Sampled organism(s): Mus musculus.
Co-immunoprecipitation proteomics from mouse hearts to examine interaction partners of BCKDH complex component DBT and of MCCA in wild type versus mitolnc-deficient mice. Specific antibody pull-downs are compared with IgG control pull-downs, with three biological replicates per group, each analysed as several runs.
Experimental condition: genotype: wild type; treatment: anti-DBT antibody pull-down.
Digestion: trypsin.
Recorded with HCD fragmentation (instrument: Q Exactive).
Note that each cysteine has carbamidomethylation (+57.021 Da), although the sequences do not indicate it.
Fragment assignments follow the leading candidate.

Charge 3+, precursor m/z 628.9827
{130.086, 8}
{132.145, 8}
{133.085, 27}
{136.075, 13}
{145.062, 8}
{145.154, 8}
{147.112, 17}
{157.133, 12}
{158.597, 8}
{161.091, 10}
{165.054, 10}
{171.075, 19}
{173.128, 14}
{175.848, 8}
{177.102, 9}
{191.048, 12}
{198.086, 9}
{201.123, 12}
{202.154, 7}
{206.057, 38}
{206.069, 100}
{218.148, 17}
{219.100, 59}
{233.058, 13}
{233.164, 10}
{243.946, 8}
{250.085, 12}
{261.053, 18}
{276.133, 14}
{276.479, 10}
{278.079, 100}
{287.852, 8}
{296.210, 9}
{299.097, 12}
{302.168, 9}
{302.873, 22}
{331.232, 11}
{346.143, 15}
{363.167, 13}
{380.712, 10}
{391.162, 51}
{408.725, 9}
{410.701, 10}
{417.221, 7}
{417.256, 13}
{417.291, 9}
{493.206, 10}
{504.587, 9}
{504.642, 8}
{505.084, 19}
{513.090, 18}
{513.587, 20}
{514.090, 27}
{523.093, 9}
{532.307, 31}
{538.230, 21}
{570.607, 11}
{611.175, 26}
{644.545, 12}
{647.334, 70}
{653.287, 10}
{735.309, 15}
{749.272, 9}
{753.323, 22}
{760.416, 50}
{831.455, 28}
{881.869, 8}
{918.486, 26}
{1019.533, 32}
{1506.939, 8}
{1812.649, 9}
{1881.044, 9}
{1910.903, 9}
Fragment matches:
mz,ion
147.112,y1
218.148,y2
331.232,y3
532.307,y5
647.334,y6
760.416,y7
380.712,y7^2+
831.455,y8
918.486,y9
1019.533,y10
278.079,b2
391.162,b3
538.230,b4
753.323,b6
130.086,y1-17
201.123,y2-17
261.053,b2-17
735.309,b6-18
250.085,a2
363.167,a3
276.133,int. FQ
302.168,int. SIT
Candidate sequences:
#1 M(+31.99)NLFQSITSALDNSLAK	good
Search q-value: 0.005 | Source protein: 2-oxoisovalerate dehydrogenase subunit beta, mitochondrial (Bckdhb, Q6P3A8) | Taxon: Mus musculus